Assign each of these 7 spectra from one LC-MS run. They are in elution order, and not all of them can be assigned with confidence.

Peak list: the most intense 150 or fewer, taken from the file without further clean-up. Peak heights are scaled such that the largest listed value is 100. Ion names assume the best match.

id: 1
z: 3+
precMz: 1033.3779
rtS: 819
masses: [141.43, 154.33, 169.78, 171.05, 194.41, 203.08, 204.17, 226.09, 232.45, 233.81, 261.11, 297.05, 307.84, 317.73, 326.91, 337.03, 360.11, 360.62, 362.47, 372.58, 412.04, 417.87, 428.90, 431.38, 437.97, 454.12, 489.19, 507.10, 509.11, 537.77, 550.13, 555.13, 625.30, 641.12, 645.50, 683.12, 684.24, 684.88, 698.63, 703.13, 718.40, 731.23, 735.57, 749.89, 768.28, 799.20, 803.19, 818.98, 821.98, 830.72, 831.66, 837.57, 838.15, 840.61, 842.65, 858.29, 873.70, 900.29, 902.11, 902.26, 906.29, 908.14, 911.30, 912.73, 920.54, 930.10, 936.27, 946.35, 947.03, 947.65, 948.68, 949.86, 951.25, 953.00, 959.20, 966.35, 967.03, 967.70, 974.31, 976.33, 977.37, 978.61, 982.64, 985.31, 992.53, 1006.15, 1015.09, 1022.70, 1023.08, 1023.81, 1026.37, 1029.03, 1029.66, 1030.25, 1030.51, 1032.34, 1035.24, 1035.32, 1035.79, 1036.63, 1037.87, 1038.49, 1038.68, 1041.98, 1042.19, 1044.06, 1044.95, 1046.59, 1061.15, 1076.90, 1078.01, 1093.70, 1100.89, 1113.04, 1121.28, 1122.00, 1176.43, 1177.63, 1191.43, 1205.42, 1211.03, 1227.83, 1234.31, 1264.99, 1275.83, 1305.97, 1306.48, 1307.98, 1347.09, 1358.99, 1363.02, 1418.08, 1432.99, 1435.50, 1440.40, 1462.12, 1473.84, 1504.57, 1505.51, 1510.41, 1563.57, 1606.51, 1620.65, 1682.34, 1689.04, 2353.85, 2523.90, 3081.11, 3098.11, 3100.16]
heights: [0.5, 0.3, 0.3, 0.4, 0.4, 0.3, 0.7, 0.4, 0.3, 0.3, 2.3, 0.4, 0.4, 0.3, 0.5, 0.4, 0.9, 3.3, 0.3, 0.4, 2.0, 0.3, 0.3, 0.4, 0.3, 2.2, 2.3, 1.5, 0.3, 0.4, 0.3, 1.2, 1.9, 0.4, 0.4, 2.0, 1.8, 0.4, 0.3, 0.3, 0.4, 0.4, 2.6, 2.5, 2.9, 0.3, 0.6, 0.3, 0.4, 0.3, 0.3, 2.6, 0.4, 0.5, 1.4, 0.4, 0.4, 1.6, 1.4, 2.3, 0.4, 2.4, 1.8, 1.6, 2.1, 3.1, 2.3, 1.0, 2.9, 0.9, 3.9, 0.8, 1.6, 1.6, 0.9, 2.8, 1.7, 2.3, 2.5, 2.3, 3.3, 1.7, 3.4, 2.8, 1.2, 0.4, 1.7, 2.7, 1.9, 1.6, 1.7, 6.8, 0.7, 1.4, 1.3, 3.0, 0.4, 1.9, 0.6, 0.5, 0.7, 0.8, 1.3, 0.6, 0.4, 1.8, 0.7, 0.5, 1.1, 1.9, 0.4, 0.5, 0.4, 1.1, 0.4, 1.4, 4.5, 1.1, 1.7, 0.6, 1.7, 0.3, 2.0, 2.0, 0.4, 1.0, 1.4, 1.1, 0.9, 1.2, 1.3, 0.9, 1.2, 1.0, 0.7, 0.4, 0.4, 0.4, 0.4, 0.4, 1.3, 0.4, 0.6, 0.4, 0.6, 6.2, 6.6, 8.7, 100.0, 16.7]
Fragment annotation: {"768.28": "y_14^2", "858.29": "b_9-NH3", "946.35": "b_10", "1026.37": "y_18^2", "1076.90": "y_19^2", "1176.43": "b_12", "1305.97": "y_24^2", "1306.48": "y_24^2 isotope", "1363.02": "y_25^2", "1432.99": "b_27^2", "1563.57": "b_15", "2523.90": "y_23", "3098.11": "precursor"}
Peptide call: DSGNNSGDQATEEEEGGY(+79.97)SC(+57.02)GTAESHDSK (0.40); or DSGNNSGDQATEEEEGGYSC(+57.02)GTAES(+79.97)HDSK (0.20); or DSGNNSGDQATEEEEGGYSC(+57.02)GTAESHDS(+79.97)K (0.20); or DSGNNSGDQATEEEEGGYSC(+57.02)GT(+79.97)AESHDSK (0.05); or something unlisted (0.15)
The doubt is over which residue is modified.
Neutral mass: 3097.112 Da

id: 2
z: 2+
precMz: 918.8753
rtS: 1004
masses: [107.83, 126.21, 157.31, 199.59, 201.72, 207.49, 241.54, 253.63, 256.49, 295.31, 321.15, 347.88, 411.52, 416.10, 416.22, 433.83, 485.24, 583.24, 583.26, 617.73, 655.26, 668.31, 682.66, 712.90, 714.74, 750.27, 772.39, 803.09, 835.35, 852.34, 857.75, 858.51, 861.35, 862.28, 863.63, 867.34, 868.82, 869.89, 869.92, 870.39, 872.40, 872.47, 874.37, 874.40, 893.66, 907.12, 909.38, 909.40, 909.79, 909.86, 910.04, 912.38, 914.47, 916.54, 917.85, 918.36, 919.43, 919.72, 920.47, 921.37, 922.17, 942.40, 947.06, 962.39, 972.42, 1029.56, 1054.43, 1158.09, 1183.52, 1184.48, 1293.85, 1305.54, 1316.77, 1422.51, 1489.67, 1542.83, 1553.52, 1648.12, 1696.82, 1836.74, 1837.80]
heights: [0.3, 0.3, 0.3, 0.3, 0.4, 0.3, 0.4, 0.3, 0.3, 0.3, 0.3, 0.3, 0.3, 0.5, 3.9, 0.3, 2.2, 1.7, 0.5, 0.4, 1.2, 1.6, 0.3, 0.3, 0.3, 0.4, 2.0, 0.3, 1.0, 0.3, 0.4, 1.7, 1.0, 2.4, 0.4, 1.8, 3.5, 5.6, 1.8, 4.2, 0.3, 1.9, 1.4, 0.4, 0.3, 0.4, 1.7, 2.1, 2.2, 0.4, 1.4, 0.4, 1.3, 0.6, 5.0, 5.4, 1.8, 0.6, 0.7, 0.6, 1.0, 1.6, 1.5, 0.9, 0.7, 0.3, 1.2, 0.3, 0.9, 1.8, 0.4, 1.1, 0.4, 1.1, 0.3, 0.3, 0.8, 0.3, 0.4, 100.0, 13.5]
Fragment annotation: {"416.22": "y_4", "485.24": "y_5-H3PO4", "583.24": "b_12-H2O^2", "668.31": "b_7", "852.34": "b_9-H2O", "869.89": "precursor-H3PO4^2", "870.39": "precursor-H3PO4^2 isotope", "909.86": "precursor-H2O^2", "1054.43": "y_10", "1836.74": "precursor"}
Peptide call: HGSLSADDSTPDAS(+79.97)PGSR (0.40); or HGSLSADDST(+79.97)PDASPGSR (0.10); or HGSLSADDS(+79.97)TPDASPGSR (0.10); or something unlisted (0.40)
The doubt is over which residue is modified.
Neutral mass: 1835.736 Da

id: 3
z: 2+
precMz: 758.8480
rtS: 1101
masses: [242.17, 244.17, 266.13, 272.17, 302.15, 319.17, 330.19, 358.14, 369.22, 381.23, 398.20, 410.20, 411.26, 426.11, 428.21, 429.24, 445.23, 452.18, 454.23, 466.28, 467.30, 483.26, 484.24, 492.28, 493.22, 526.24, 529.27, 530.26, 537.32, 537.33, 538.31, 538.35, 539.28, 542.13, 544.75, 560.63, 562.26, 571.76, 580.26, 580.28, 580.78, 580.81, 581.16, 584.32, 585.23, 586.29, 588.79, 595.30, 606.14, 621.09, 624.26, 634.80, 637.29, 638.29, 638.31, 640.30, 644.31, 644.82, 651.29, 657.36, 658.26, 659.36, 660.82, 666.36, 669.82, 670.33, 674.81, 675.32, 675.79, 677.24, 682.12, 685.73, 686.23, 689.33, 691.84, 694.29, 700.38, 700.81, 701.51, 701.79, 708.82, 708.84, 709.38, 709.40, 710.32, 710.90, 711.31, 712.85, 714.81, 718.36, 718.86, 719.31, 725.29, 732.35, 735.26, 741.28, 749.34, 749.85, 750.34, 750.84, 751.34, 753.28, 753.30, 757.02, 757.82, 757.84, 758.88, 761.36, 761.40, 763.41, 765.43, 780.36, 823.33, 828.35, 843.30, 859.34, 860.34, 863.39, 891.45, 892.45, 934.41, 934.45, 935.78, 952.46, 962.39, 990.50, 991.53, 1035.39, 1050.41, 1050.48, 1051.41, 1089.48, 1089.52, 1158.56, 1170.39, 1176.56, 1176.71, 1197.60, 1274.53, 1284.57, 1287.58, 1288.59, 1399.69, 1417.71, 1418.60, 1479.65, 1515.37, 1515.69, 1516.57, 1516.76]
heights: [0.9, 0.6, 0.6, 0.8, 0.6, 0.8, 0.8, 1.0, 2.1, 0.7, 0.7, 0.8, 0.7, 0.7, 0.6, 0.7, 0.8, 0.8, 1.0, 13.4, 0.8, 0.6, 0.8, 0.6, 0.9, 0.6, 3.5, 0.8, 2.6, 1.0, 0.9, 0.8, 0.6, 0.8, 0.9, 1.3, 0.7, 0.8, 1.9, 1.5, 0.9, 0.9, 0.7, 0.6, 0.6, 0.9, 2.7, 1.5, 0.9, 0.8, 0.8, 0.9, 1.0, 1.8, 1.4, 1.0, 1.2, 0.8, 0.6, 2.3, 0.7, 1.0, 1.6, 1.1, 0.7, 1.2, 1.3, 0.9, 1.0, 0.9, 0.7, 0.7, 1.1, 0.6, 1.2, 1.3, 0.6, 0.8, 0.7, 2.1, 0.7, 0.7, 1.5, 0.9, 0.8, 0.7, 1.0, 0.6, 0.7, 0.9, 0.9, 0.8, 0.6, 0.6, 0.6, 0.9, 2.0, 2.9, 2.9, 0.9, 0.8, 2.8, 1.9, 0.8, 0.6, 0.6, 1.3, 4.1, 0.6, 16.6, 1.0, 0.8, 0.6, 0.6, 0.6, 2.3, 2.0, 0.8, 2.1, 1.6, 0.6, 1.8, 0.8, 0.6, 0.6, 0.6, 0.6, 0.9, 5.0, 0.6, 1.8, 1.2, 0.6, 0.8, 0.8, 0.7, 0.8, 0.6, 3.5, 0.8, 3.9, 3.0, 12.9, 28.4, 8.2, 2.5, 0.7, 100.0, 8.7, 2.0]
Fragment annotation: {"272.17": "y_2", "369.22": "y_3", "398.20": "b_4-H3PO4", "466.28": "y_4", "537.32": "y_5", "588.79": "y_11-H3PO4^2", "666.36": "y_6", "701.79": "y_12^2", "725.29": "a_6", "735.26": "b_6-H2O", "749.34": "precursor-H2O^2", "753.28": "b_6", "763.41": "y_7", "1050.41": "b_9", "1051.41": "b_9 isotope", "1089.52": "y_10-H2O", "1176.56": "y_11-H3PO4", "1274.53": "y_11", "1515.69": "precursor"}
Peptide call: LQS(+79.97)SQEPEAPPPR selected as M+1 (0.90)
Modifications: phosphorylation on S3
Cleavages seen: 8 of 12
Neutral mass: 1515.681 Da (M+1 peak)

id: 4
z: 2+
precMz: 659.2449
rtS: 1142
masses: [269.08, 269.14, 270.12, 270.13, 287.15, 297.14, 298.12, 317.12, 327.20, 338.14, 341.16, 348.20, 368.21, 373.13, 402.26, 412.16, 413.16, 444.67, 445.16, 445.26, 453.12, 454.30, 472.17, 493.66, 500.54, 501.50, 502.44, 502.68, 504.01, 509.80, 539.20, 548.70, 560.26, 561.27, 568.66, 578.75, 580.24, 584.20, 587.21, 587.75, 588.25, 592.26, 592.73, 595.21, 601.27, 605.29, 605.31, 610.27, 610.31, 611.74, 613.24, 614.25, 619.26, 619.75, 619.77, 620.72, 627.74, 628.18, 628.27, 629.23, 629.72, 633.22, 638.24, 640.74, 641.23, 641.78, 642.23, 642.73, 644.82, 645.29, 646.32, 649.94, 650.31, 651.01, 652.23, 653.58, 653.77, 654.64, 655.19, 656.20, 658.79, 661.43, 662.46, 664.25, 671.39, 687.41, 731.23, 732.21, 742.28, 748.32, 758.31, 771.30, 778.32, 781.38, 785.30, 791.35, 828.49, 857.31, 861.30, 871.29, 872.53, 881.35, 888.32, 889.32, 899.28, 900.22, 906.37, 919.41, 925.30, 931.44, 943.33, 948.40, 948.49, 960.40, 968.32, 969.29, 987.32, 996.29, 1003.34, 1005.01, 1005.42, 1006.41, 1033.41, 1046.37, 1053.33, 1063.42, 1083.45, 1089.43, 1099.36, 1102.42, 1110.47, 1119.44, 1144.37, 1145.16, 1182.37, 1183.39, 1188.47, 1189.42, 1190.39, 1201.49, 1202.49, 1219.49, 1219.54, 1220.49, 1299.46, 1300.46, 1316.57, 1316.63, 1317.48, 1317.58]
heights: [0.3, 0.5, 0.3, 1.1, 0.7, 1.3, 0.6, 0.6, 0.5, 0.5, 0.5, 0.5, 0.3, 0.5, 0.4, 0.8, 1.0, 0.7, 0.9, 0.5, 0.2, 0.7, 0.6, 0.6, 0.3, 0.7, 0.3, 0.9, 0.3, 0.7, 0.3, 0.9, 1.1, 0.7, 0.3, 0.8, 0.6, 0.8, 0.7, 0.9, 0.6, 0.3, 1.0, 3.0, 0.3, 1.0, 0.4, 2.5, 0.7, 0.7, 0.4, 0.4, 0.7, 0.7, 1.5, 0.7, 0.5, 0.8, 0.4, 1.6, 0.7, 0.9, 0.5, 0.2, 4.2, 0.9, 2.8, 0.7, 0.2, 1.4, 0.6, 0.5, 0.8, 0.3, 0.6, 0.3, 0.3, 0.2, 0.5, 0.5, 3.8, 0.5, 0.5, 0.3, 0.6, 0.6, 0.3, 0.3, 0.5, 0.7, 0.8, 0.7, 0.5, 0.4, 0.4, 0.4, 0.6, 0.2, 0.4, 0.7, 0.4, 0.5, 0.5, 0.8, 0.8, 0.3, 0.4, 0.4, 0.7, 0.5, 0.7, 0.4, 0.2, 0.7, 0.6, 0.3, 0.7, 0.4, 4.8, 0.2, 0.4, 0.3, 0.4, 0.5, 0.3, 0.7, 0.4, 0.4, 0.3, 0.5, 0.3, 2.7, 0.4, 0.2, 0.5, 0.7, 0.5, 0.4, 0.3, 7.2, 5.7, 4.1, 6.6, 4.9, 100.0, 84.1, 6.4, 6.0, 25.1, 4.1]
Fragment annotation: {"287.15": "a_2", "297.14": "b_2-H2O", "298.12": "b_2-NH3", "402.26": "y_3", "412.16": "b_3-H2O", "444.67": "y_5^2", "493.66": "y_6-NH3^2", "595.21": "y_7^2", "628.27": "y_4-NH3", "645.29": "y_4", "655.19": "b_4-H2O", "871.29": "y_5-NH3", "888.32": "y_5", "1003.34": "y_6", "1189.42": "y_7", "1317.48": "precursor"}
Peptide call: QWDY(+79.97)Y(+79.97)ARR (0.90)
Modifications: phosphorylation on Y4 and phosphorylation on Y5
Cleavages seen: 5 of 7
Neutral mass: 1316.475 Da

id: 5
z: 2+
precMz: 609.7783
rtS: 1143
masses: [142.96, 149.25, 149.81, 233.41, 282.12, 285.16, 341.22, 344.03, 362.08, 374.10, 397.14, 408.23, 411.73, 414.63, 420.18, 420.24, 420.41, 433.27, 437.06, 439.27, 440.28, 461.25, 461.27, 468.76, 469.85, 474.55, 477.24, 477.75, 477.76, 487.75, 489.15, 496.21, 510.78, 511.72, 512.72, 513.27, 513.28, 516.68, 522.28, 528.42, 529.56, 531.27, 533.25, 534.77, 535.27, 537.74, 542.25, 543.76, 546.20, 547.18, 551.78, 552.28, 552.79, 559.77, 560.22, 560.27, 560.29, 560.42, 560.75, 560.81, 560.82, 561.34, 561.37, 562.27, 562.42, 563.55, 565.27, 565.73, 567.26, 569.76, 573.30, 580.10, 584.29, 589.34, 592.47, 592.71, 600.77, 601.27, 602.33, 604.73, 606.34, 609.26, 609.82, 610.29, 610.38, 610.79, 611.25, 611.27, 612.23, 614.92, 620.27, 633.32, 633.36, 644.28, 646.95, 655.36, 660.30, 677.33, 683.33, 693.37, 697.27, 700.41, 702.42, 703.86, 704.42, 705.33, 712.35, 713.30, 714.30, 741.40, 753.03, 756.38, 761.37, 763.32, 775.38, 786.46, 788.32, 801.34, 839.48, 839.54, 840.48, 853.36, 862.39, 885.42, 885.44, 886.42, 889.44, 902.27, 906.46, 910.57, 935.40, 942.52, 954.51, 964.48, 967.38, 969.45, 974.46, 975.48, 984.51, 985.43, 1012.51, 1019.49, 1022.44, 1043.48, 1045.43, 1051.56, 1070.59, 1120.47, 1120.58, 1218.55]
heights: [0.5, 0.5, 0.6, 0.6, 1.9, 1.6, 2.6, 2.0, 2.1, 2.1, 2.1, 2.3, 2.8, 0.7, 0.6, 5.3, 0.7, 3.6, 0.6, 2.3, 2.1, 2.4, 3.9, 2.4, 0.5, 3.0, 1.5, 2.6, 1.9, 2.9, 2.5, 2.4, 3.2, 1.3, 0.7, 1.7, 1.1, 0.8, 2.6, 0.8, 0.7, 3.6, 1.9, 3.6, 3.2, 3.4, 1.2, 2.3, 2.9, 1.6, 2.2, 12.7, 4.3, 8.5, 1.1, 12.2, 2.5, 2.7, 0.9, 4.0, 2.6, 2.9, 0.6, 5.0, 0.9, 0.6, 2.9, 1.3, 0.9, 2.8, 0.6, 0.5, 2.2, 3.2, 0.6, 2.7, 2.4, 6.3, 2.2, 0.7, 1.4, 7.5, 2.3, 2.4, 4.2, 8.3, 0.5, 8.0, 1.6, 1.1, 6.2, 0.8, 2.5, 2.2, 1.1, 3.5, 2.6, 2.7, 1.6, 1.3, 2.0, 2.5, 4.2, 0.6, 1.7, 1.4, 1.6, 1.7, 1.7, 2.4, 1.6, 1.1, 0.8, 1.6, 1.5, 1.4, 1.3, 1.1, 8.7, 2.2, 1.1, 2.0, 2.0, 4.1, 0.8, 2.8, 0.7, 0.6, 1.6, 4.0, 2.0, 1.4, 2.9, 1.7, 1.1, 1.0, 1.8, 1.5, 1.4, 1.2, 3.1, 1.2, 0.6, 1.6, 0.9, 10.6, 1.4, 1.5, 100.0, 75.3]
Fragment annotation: {"362.08": "b_3-H2O", "411.73": "y_7-NH3^2", "420.24": "y_7^2", "461.27": "y_4", "468.76": "y_8-H2O^2", "477.75": "y_8^2", "589.34": "y_5", "600.77": "precursor-H2O^2", "601.27": "precursor-NH3^2", "612.23": "b_5-H2O", "660.30": "b_6-H3PO4", "702.42": "y_6", "839.48": "y_7", "840.48": "y_7 isotope", "853.36": "b_7-H2O", "954.51": "y_8", "974.46": "b_9-H3PO4", "985.43": "b_8", "1051.56": "y_9"}
Peptide call: S(+79.97)PDHIQLNSK (0.90)
Modifications: phosphorylation on S1
Cleavages seen: 7 of 9
Neutral mass: 1217.542 Da

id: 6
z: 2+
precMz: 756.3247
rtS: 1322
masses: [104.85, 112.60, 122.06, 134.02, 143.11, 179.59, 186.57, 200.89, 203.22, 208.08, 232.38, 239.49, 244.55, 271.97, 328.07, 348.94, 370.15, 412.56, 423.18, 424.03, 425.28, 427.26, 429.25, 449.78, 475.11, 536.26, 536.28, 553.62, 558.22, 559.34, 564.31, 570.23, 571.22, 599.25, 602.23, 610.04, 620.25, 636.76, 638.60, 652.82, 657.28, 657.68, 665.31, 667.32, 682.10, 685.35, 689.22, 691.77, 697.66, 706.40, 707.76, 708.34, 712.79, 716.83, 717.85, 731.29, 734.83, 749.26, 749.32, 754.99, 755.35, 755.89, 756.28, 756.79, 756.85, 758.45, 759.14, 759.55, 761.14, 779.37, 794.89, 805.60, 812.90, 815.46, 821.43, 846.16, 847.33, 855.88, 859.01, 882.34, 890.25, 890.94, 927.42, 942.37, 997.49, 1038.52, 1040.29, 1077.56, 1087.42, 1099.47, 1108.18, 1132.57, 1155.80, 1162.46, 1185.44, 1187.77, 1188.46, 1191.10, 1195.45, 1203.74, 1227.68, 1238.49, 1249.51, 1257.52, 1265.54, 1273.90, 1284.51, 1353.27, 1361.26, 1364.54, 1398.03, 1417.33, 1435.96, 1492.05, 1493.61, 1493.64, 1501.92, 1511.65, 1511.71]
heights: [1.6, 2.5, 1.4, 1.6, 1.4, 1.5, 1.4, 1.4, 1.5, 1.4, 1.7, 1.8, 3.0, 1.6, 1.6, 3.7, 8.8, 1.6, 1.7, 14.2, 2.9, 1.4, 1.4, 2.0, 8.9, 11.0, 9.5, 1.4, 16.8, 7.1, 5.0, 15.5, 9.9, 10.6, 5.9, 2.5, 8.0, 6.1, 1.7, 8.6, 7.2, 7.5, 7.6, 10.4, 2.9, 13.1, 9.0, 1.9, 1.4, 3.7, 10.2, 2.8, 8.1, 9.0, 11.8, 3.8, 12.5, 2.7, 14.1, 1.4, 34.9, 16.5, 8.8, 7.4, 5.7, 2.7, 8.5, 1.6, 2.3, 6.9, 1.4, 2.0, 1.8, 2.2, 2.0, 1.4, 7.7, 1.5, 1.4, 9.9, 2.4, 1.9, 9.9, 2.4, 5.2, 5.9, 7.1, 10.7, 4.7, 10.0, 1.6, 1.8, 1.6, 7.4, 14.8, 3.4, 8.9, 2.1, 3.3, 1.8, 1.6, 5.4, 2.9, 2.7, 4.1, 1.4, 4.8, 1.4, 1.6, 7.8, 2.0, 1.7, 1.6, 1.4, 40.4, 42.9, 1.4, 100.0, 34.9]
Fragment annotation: {"536.26": "y_5", "570.23": "b_4", "665.31": "y_6", "779.37": "y_7", "847.33": "b_6", "1185.44": "y_9", "1284.51": "y_10"}
Peptide call: INVY(+79.97)YNESSSQK (0.90)
Modifications: phosphorylation on Y4
Cleavages seen: 6 of 11
Neutral mass: 1510.635 Da

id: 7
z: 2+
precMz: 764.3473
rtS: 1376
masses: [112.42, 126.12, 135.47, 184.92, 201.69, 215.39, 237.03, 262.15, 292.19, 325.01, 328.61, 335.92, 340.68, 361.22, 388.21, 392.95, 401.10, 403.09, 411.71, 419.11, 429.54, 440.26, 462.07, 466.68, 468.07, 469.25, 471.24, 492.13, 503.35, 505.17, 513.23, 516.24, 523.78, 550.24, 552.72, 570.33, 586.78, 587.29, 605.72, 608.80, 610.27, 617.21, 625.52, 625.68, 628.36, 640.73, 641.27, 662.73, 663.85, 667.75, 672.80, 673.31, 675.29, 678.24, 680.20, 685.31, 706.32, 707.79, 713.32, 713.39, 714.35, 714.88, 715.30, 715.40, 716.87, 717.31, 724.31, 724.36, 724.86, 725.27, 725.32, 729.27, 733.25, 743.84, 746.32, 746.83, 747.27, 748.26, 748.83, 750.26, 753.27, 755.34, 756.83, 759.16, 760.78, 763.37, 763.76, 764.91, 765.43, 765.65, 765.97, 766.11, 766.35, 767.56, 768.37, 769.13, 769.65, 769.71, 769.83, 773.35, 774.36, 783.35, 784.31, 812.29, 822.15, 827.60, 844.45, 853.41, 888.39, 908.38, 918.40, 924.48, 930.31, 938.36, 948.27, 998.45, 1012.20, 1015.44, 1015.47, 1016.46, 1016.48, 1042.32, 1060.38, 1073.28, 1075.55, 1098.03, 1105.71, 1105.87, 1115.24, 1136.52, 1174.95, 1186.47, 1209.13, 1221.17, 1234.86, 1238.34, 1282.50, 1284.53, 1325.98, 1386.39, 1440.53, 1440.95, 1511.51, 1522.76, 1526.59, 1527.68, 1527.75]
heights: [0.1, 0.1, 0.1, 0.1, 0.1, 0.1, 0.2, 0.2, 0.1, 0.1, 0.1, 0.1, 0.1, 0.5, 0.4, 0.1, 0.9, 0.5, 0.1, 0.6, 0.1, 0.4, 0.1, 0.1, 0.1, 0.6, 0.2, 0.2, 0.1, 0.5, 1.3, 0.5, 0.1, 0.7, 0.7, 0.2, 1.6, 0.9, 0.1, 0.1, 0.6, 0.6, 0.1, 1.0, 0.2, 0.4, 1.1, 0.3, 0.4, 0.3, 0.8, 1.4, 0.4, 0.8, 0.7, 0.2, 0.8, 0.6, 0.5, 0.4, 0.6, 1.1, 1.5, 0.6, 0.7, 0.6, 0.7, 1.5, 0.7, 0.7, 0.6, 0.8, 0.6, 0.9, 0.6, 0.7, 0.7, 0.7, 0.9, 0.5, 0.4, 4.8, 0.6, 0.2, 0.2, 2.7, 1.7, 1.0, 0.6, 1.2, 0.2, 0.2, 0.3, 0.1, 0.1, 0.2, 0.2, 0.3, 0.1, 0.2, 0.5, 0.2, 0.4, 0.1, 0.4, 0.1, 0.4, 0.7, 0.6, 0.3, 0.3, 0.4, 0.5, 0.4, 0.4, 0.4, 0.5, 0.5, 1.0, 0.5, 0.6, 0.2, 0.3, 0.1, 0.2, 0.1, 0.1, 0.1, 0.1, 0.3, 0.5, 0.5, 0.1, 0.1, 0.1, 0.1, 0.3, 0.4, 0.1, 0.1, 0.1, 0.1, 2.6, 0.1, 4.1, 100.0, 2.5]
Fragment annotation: {"262.15": "y_2", "361.22": "y_3", "513.23": "b_3", "610.27": "b_4", "675.29": "y_5", "707.79": "y_11^2", "755.34": "precursor-H2O^2", "774.36": "y_6", "853.41": "b_7", "918.40": "y_8", "998.45": "y_9-NH3", "1015.47": "y_9", "1016.48": "y_9 isotope", "1527.68": "precursor"}
Peptide call: LY(+79.97)RPGSVAY(+79.97)VSR (0.35); or LY(+79.97)RPGS(+79.97)VAYVSR (0.15); or LY(+79.97)RPGSVAYVS(+79.97)R (0.10); or something unlisted (0.40)
The doubt is over which residue is modified.
Neutral mass: 1526.680 Da

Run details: Organism: Homo sapiens. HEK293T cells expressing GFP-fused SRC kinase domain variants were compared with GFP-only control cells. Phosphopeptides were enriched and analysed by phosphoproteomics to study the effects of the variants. Sample details: strain: HEK293T; material: cell lysate; extract: TiO2 phosphopeptide enrichment. enzyme=trypsin.